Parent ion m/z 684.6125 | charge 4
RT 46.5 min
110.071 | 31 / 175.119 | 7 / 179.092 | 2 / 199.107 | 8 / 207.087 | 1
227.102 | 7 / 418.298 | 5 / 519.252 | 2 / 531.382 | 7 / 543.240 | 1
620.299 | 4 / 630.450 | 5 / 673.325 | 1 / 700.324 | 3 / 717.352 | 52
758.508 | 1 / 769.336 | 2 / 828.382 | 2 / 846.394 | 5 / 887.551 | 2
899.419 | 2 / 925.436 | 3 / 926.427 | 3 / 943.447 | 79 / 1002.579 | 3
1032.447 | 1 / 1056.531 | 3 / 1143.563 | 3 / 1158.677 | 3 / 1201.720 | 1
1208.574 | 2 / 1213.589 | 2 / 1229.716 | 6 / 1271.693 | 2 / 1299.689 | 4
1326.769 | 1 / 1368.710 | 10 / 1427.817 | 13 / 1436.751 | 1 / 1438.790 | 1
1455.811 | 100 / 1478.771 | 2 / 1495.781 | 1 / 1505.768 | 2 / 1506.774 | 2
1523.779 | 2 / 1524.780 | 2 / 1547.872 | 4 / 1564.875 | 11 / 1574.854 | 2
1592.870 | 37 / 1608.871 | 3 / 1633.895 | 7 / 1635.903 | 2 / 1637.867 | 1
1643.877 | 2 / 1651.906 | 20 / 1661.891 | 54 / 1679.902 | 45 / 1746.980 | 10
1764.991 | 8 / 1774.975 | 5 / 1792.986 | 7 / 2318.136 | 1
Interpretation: [TMTpro]-ILVQEDRAPEHSIPEPTQTDR
Assignment confidence: secure
Mods: a TMTpro tag on the N-terminus
Annotated peaks: 110.071 = imm. H, 175.119 = y1, 199.107 = int(PT), 227.102 = int(PE), 418.298 = b1, 519.252 = y4, 531.382 = b2, 543.240 = int(PTQTD), 620.299 = y5, 630.450 = b3, 700.324 = y6-17, 717.352 = y6, 758.508 = b4, 828.382 = y7-18, 846.394 = y7, 887.551 = b5, 925.436 = y8-18, 926.427 = y8-17, 943.447 = y8, 1002.579 = b6, 1056.531 = y9, 1143.563 = y10, 1158.677 = b7, 1201.720 = a8, 1229.716 = b8, 1326.769 = b9, 1427.817 = a10, 1438.790 = b10-17, 1455.811 = b10, 1564.875 = a11, 1574.854 = b11-18, 1592.870 = b11, 1651.906 = a12, 1661.891 = b12-18, 1679.902 = b12, 1764.991 = a13, 1774.975 = b13-18, 1792.986 = b13, 2318.136 = y20

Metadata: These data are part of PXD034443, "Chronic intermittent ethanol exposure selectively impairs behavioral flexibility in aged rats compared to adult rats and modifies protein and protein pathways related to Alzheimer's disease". Derived from Rattus norvegicus. Conditions of this sample: material: hippocampus; time: young adult (8 weeks old at start); tmt mix: ethanol gavage and water gavage rats; fraction: 18. Digestion enzyme: trypsin. Mass spectrometer used: Q Exactive HF.